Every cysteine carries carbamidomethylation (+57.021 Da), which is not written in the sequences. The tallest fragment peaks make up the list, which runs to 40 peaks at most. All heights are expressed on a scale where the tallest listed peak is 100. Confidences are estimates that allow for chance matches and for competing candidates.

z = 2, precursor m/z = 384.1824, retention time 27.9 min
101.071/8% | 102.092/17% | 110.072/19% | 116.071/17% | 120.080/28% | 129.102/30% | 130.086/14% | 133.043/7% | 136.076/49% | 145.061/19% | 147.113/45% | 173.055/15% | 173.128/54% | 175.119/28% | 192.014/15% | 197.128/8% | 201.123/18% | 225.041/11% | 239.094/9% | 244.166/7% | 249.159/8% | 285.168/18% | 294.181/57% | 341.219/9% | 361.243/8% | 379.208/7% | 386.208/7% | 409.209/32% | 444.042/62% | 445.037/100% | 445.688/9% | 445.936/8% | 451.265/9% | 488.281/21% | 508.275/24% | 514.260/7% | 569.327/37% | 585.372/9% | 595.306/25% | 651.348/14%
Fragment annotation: 147.113 is y1, 294.181 is y2, 409.209 is y3, 508.275 is y4, 595.306 is y5, 173.055 is b2, 129.102 is y1-18, 130.086 is y1-17, 145.061 is a2, 120.080 is immonium F
Assignment: DGSVDFK
Confidence: 0.99
Theoretical neutral mass: 766.3497 Da
Intensity explained: 33%
Bond coverage: 5 of 6
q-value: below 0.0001
Order taken from the database: D1-G2

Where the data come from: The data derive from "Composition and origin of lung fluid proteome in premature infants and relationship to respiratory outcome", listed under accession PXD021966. The biological source of the sample is Homo sapiens. Experimental condition: material: tracheal aspirate; clinical group: intubated premature infant with lung injury. Digestion protease: trypsin. The spectra come from Q Exactive, and fragmentation was by HCD.